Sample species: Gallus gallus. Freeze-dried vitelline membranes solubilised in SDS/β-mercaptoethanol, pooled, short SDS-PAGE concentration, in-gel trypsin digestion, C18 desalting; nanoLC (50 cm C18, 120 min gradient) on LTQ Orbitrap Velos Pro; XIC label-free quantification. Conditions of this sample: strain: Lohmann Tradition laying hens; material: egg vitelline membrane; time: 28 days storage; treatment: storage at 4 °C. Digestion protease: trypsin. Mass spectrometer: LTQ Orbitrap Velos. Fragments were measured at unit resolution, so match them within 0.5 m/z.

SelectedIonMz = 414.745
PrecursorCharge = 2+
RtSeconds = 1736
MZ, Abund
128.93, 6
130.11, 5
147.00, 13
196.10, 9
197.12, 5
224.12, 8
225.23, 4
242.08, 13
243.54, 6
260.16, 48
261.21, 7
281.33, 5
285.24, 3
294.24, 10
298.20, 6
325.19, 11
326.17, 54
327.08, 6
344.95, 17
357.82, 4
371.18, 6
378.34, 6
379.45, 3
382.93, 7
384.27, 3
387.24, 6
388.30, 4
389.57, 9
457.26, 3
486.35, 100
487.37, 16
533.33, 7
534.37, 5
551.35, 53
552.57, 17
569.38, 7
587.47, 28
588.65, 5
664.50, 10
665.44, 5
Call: QLTPEIK
Certainty: very high, 99%
Mods: none
Calculated monoisotopic mass: 827.4753 Da
Labelled peaks: {"y4": 486.35, "b3-NH3": 326.17, "b5-H2O": 551.35, "y2": 260.16, "y5": 587.47, "y4 isotope": 487.37, "y1": 147.00, "b2": 242.08, "b3-H2O": 325.19, "b6-H2O": 664.50, "y5^2+": 294.24, "y3": 389.57, "b2-H2O": 224.12, "y5 isotope": 588.65}